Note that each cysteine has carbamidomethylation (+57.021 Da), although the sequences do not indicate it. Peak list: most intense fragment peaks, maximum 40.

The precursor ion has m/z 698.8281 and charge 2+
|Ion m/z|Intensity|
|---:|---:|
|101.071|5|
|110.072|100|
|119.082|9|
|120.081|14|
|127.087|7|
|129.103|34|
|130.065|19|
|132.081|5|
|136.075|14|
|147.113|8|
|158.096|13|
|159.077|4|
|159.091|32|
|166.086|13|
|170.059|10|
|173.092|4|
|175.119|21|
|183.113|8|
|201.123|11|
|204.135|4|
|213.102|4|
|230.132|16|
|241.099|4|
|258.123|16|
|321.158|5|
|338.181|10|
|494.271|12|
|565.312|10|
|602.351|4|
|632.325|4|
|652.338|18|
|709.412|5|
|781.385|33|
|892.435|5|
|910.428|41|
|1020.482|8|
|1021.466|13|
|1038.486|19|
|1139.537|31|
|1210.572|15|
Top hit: WATQEESAGVYR 99%
Chemical formula: C61H89N17O21
Theoretical neutral mass: 1395.6419 Da
Error: -0.2 ppm
Share of listed intensity explained: 54%
Backbone bonds with an ion: 10 of 11
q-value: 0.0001
Protein's organism: Dreissena polymorpha
Neutral mass: 1395.642 Da
Order not fixed by the main ion series: G9-V10
Assigned peaks: y1 +R = 175.119, y2 +Y = 338.181, y4 +GV = 494.271, y5 +A = 565.312, y6 +S = 652.338, y7 +E = 781.385, y8 +E = 910.428, y9 +Q = 1038.486, y10 +T = 1139.537, y11 +A = 1210.572, b2 +WA = 258.123, y2-NH3 = 321.158, y9-H2O = 1020.482, y9-NH3 = 1021.466, a2 = 230.132, int. SA = 159.077, int. AT = 173.092, Q immonium = 101.071, Y immonium = 136.075, W immonium = 159.091

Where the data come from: Material from Dreissena polymorpha was analysed. The enzyme used for digestion was trypsin. Instrument | Q Exactive HF.